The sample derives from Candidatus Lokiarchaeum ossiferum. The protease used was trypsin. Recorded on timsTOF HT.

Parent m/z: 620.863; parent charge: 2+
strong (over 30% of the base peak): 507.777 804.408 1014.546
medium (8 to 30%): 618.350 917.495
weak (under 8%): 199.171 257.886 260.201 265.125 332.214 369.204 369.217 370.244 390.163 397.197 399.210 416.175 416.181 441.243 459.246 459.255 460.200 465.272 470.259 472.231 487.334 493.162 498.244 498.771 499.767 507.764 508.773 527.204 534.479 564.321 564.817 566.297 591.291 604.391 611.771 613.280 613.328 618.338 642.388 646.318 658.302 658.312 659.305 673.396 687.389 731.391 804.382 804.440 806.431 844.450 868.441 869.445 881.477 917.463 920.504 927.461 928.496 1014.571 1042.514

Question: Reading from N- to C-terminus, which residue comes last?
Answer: Lysine (K).

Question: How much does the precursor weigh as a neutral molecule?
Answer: By the relation M = (m/z − 1.00728) × 2, M is 1239.711 Da.

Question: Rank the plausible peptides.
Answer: LIPIGETEQIK
Reliability: very high

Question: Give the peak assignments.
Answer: {"y2+": 260.20, "y3-H2O+": 370.24, "y8++": 459.26, "y9-H2O++": 498.77, "y9++": 507.78, "y10++": 564.32, "y5+": 618.35, "y7+": 804.41, "y8+": 917.50, "y9+": 1014.55}

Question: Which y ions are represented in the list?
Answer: y2, y5, y7, y8, y9 and y10.

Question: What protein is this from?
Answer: N(4)-bis(Aminopropyl)spermidine synthase (NEF87_000160, A0ABY6HK21), residues 356 to 366.

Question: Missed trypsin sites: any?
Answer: There are none.

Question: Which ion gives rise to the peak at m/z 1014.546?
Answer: The peak at m/z 1014.546 belongs to y9+, i.e. the last 9 residues (PIGETEQIK), charge 1+.